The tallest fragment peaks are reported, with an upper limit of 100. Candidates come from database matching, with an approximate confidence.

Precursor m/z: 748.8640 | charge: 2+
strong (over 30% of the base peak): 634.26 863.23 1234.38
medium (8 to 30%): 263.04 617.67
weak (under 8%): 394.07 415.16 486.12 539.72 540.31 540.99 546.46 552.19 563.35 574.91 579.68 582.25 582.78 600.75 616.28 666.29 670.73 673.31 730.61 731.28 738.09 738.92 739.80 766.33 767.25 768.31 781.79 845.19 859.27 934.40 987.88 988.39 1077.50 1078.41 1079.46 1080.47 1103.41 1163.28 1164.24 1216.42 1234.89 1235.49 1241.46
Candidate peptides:
1. GVVGHLAPQEDMPF 99%
Modifications: none
Molecular formula: C67H101N17O20S
Calculated mass: 1495.7129 Da
Cleavages seen: 8 of 13
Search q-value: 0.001
Protein: DNA-directed RNA polymerase subunit Rpo2C (rpo2C, P0CX03)
Precursor neutral mass: 1495.713 Da
Termini: one end was not made by the enzyme
Peaks accounted for: 1234.38 is b12 | 634.26 is b7 | 863.23 is y7 | 263.04 is y2 | 617.67 is b12^2+ | 1103.41 is b11 | 666.29 is b13^2+ | 988.39 is b10 | 859.27 is b9 | 394.07 is y3 | 563.35 is b6 | 731.28 is b8

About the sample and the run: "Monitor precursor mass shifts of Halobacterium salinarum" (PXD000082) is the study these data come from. The study's record names Halobacterium salinarum and Homo sapiens. Recorded for this sample: strain: NRC-1; material: gas vesicle-depleted cell lysate; medium: complex Halobacterium medium with trace metals (CM+). The enzyme used for digestion was trypsin. Acquisition details: instrument LTQ Orbitrap, fragmentation CID. Fragment tolerance: 0.5 m/z.